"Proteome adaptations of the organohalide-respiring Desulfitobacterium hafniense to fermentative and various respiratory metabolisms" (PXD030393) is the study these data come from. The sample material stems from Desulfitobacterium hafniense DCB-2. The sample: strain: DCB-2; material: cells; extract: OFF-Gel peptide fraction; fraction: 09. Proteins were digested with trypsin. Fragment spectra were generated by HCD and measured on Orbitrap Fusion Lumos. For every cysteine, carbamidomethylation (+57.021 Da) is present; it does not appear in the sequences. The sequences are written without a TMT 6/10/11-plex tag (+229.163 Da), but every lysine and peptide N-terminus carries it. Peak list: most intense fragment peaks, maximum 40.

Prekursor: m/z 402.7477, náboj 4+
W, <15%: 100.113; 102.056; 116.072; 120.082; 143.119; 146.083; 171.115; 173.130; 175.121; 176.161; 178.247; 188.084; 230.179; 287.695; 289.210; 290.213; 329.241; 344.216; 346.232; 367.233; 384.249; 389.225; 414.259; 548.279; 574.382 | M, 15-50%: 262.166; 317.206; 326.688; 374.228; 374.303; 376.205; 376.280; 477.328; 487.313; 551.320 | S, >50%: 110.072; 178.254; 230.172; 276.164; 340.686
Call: SPHEALGIPTK (0.99)
Error: +10.5 ppm
Protein's organism: Desulfitobacterium hafniense
Measured neutral mass: 1606.962 Da
Order taken from the database: L6-I8
What each peak is:
imm. E	102.056
imm. H	110.072
int(LG-CO)	143.119
int(LG)	171.115
cleaved tag	230.172
b3++	276.164
y3++	287.695
a1	289.210
b1	317.206
b4++	340.686
b5++	376.205
y1	376.280
b2	414.259
y2	477.328
b3	551.320
y3	574.382